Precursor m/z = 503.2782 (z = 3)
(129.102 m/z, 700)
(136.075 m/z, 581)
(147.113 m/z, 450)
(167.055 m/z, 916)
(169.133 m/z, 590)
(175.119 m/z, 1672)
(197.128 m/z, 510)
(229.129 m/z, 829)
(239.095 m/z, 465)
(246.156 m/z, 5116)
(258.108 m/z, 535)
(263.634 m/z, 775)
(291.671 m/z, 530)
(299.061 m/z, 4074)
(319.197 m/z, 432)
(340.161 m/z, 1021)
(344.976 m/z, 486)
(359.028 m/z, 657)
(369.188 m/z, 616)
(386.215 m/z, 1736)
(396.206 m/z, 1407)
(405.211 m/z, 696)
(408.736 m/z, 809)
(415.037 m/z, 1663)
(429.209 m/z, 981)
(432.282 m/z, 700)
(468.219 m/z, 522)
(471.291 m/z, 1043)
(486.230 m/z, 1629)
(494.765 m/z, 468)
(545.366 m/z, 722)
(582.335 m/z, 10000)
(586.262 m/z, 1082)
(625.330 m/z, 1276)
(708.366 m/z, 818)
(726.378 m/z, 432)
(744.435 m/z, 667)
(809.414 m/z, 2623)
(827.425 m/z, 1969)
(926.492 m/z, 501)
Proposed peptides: {"KGDGAPVTTVPVPNR": "99%"}
Chemical formula: C65H110N20O21
Precursor mass error: -1.8 ppm
Backbone bonds with an ion: 8 of 14
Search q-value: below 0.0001
Neutral mass: 1506.813 Da
Order not fixed by the main ion series: K1-A5, P11-V12, P13-N14
Annotated peaks: 169.13 internal-PV-CO | 175.12 y1 | 197.13 internal-PV | 263.63 b6++ | 291.67 y5++ | 340.16 b4-H2O | 369.19 y3-NH3 | 386.22 y3 | 405.21 b9-H2O++ | 429.21 b5 | 582.34 y5 | 625.33 b7 | 708.37 b8-H2O | 726.38 b8 | 809.41 b9-H2O | 827.43 b9 | 926.49 b10

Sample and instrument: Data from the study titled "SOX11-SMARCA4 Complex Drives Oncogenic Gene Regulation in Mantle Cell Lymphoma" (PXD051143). The analysed material came from Homo sapiens. Conditions of this sample: strain: JVM2; material: nuclear protein extract; genotype: BioID2-SOX11 fusion; treatment: doxycycline 0.1 ug/mL and biotin 50 uM; time: 24 h; extract: streptavidin pull-down of biotinylated proteins. Proteolytic enzyme: trypsin. MS/MS on Orbitrap Fusion Lumos, fragmentation by HCD.